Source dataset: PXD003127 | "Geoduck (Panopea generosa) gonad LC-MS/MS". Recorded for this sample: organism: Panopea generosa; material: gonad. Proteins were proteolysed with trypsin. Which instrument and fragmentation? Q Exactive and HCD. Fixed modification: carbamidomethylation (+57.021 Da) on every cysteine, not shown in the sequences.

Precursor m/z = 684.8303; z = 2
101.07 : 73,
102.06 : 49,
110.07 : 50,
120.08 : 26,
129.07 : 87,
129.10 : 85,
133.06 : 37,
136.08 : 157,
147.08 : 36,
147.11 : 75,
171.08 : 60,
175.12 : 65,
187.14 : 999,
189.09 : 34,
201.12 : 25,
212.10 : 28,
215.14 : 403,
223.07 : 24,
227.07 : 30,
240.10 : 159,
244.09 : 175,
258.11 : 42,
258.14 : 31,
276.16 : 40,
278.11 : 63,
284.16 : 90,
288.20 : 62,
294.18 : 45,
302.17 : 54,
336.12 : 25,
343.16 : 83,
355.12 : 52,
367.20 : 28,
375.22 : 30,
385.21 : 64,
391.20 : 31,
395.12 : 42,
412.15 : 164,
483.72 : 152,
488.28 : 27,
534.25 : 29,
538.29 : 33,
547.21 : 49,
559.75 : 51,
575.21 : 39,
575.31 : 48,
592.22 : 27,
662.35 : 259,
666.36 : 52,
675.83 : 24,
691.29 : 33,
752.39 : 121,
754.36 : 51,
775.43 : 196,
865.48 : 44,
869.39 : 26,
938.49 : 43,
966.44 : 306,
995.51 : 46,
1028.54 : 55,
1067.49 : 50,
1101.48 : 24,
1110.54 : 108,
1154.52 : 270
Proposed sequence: EQN[Deamidated]GYISSAELR selected as M+1
P(correct): 0.90
Next best: -
Formula: C57H90N16O23
Calculated monoisotopic mass: 1366.6365 Da
Order taken from the database: E1-Q2, A9-E10
Peak assignments: {"immonium Q": 101.07, "a1": 102.06, "immonium Y": 136.08, "y1": 175.12, "b2-H2O": 240.10, "b2": 258.11, "y2": 288.20, "internal-N[Deamidated]GY": 336.12, "b3-H2O": 355.12, "b4-H2O": 412.15, "y4": 488.28, "b5-H2O": 575.21, "y5": 575.31, "y6": 662.35, "y7": 775.43, "y8": 938.49, "y9": 995.51, "y10": 1110.54}